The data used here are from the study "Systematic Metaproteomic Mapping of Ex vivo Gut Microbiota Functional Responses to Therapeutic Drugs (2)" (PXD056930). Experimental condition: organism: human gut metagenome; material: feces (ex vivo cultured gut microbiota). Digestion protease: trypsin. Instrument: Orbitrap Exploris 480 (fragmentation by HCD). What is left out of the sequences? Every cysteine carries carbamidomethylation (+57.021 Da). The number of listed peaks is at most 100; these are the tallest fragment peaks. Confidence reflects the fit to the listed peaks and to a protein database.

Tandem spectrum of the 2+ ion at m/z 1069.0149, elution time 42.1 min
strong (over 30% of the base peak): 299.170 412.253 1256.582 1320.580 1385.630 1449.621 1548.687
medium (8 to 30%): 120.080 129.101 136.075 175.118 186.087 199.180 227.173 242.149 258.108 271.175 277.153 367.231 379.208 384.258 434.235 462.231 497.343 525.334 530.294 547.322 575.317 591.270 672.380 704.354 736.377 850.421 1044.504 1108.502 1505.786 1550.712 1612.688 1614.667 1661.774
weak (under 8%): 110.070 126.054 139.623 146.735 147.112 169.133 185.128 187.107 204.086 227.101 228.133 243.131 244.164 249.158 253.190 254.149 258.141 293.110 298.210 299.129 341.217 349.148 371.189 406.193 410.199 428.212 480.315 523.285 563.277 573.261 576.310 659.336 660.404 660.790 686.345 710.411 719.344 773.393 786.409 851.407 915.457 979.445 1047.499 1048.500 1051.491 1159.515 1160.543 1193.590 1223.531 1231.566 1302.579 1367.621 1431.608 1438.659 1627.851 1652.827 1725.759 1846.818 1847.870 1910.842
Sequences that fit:
1. LIGGALYEPDEENPM[Oxidation]LGFR, 99%
Mods: oxidation on M15
Stretches of unproven order: P14-L16, G17-F18
Interpreted peaks:
120.080 → immonium F
136.075 → immonium Y
175.118 → y1
186.087 → internal-GGA
199.180 → a2
227.173 → b2
228.133 → internal-IGG
242.149 → internal-GAL
299.170 → internal-IGGA
341.217 → b4
379.208 → y3
384.258 → a5
406.193 → internal-LYE
412.253 → b5
497.343 → a6
525.334 → b6
660.790 → y11 2+
672.380 → y6-CH4SO
719.344 → y6-NH3
736.377 → y6
850.421 → y7
915.457 → y8-CH4SO
1044.504 → y9-CH4SO
1108.502 → y9
1223.531 → y10
1256.582 → y11-CH4SO
1302.579 → y11-H2O
1320.580 → y11
1385.630 → y12-CH4SO
1431.608 → y12-H2O
1449.621 → y12
1548.687 → y13-CH4SO
1612.688 → y13
1661.774 → y14-CH4SO
1725.759 → y14
1910.842 → y17